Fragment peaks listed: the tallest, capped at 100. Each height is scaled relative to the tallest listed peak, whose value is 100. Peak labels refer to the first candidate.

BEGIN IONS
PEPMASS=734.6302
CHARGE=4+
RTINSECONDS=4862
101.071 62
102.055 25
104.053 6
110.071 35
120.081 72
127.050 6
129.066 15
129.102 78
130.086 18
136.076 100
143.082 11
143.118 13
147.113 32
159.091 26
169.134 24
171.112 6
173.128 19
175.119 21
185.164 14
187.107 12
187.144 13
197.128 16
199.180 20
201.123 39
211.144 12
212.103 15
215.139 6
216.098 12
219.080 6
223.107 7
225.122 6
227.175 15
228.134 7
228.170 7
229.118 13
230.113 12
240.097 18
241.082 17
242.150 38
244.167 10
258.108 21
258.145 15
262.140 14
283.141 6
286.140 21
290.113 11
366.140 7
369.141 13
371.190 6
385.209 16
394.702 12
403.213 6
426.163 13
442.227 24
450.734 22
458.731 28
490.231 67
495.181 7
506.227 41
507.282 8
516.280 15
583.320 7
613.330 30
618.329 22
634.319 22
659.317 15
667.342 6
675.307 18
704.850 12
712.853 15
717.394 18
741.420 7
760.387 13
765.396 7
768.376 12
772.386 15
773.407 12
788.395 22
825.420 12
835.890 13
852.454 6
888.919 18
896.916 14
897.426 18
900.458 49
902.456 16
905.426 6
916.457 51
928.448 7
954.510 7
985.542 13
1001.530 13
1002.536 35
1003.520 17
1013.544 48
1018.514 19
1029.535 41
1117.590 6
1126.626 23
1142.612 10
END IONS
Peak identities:
y_1 +K 147.113
y_2 +D 262.140
y_4 +PM 490.231
y_5 +K 618.329
y_6 +V 717.394
y_9 +GEV 1002.536
y_13(2+) 704.850
y_16(2+) +QEQ 897.426
b_5 675.307
b_6 +L 788.395
b_6(2+) 394.702
b_7 +Q 916.457
b_7(2+) 458.731
b_8 +L 1029.535
b_9 +L 1142.612
y_1-H2O 129.102
y_1-NH3 130.086
y_12-H2O(2+) 667.342
y_14-NH3(2+) 760.387
y_16-NH3(2+) 888.919
y_18-H2O(2+) 1001.530
b_2-CH4SO 197.128
b_7-CH4SO 852.454
int VGE 286.140
int ELQ 371.190
int VGEV 385.209
imm Q 101.071
imm E 102.055
imm M 104.053
imm Y 136.076
Sequences that fit:
- M[Oxidation]LREELQLLQEQGSYVGEVVKPMDK | fairly confident, 85%
- MLREELQLLQEQGSYVGEVVKPM[Oxidation]DK | doubtful, 10%
Positional isomers that this scan does not fully resolve.
Chemical formula: C127H211N33O42S2
Calculated mass: 2934.4831 Da
Error: +2.9 ppm
Intensity explained: 41%
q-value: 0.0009
Order not fixed by the main ion series: M1-E5, Q10-Q12, G13-V16, G17-V19, P22-M23

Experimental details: Sample source (organism): Drosophila melanogaster. The digest was prepared with trypsin. These are HCD spectra acquired on Q Exactive.